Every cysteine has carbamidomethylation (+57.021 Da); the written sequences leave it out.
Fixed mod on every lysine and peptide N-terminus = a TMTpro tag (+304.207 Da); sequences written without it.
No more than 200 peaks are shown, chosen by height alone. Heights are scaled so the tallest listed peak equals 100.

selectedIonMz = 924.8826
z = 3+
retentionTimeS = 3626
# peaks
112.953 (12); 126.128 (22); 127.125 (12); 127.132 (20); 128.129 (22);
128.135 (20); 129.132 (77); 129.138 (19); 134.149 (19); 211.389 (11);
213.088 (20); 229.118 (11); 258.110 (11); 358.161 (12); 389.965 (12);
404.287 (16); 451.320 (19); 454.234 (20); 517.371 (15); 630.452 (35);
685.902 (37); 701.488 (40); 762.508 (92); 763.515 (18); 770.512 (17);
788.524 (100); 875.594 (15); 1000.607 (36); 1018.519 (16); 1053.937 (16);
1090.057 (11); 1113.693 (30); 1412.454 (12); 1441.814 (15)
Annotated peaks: {"788.524": "b5", "762.508": "y4", "129.132": "reporter", "701.488": "b4", "1000.607": "b7", "630.452": "b3", "1113.693": "b8", "128.129": "reporter", "126.128": "reporter", "454.234": "PDLQ internal", "128.135": "reporter", "213.088": "PD internal", "127.132": "reporter", "134.149": "reporter", "451.320": "y1", "129.138": "reporter", "763.515": "y4 M+1", "770.512": "b5-18", "404.287": "b1", "517.371": "b2", "875.594": "y5", "1441.814": "b11", "358.161": "VEE internal", "127.125": "reporter", "229.118": "DL internal", "258.110": "QE internal"}
Peptide call: VLLASPDLQEAVEEVLPTLK
Assignment confidence: 99%
Modified residues: only the fixed ones | Elemental formula: C114[13C]14H216N24[15N]4O38 | Explained intensity: 85% | Backbone bonds with an ion: 11 of 19 | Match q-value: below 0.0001 | Protein match: Long-chain fatty acid transport protein 2 (Slc27a2, O35488) | Taxon: Mus musculus

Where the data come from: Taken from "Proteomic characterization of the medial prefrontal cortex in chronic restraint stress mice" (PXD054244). Taxonomy: Mus musculus. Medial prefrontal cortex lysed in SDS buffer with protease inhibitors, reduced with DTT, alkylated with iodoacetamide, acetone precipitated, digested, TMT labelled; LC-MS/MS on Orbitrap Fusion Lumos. Experimental condition: material: medial prefrontal cortex. Proteins were proteolysed with trypsin. Measured on Orbitrap Fusion Lumos.